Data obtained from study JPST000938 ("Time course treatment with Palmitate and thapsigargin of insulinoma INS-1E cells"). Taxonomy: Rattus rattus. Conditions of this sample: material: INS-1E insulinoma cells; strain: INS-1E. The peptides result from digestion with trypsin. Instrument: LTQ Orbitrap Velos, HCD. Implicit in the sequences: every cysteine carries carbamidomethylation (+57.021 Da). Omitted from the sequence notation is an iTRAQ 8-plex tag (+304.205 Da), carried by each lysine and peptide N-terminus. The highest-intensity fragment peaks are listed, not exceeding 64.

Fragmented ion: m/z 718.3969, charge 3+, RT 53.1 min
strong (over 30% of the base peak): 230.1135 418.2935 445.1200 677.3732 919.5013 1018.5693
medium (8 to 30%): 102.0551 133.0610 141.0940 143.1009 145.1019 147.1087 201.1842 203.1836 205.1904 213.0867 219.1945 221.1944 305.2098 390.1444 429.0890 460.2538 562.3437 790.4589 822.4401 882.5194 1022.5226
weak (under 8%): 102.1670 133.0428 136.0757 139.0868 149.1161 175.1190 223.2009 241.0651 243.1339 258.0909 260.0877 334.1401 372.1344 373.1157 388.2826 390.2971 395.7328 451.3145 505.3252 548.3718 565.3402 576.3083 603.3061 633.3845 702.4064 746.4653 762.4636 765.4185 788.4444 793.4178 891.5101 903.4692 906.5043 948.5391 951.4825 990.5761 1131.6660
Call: ISGDLEVLAEKCPN (confident, 99%)
Mods: only the fixed ones; Chemical formula: C79[13C]14H157N23[15N]2O30S; Monoisotopic mass: 2152.1659 Da; Explained intensity: 64%; Cleavages seen: 13 of 13; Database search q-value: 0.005; Protein match: Acidic leucine-rich nuclear phosphoprotein 32 family member A (Anp32a, P49911); Protein positions: 76-89; Termini: one end was not made by the enzyme; Residues the ladder does not order: none
Matched peaks:
102.06: E immonium
133.04: C(cam) immonium
133.06: y1+
213.09: y2-NH3+
230.11: y2+
243.13: int LE
258.09: int CP
260.09: int SGD
305.21: tag ion
372.13: y3-H2O+
373.12: y3-NH3+
390.14: y3+
390.30: a1+
418.29: b1+
505.33: b2+
562.34: b3+
633.38: int AEK
677.37: b4+
746.47: int LAEK
762.46: a5+
790.46: b5+
793.42: int AEKC
822.44: y4+
882.52: b11++
891.51: a6+
919.50: b6+
951.48: y5+
990.58: a7+
1018.57: b7+
1022.52: y6+
1131.67: b8+